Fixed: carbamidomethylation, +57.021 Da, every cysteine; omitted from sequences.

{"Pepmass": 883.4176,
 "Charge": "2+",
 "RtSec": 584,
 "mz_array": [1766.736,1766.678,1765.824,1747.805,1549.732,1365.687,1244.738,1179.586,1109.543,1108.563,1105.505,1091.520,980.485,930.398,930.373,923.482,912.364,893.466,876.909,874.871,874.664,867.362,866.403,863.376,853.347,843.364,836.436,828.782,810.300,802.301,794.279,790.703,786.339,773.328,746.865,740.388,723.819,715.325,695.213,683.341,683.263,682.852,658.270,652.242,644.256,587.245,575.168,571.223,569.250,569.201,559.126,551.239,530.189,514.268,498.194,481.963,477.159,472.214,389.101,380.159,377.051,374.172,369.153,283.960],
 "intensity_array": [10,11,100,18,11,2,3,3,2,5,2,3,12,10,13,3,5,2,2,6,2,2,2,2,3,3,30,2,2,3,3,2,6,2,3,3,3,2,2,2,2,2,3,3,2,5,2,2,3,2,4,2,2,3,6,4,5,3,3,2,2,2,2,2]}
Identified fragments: 514.268 [y5], 836.436 [y8], 923.482 [y9], 980.485 [y10], 1108.563 [y11], 1179.586 [y12], 746.865 [y17(2+)], 1549.732 [y18], 587.245 [b8], 658.270 [b9], 786.339 [b10], 843.364 [b11], 930.398 [b12], 1091.520 [y11-NH3], 498.194 [b7-H2O], 912.364 [b12-H2O], 1765.824 [parent]
Assignment: SEGGAGGAAQGSPPQQGPGR
Certainty: highly likely
Calculated monoisotopic mass: 1764.8139 Da; Intensity explained: 57%; Cleavages seen: 8 of 19; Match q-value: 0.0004; Source protein: Uncharacterized protein (CHLRE_18g749797v5, A0A2K3CNK3); Residues: 22-41; Observed mass: 1764.821 Da; Order not shown by the fragments: S1-E2, G4-A8, P13-Q15, Q16-R20

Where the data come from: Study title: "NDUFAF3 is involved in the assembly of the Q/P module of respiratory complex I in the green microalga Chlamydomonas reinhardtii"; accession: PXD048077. The sample is from Chlamydomonas reinhardtii. Sample conditions: material: purified mitochondria; extract: immunoprecipitation eluate. Proteolysis: trypsin. The mass spectrometer was Q Exactive.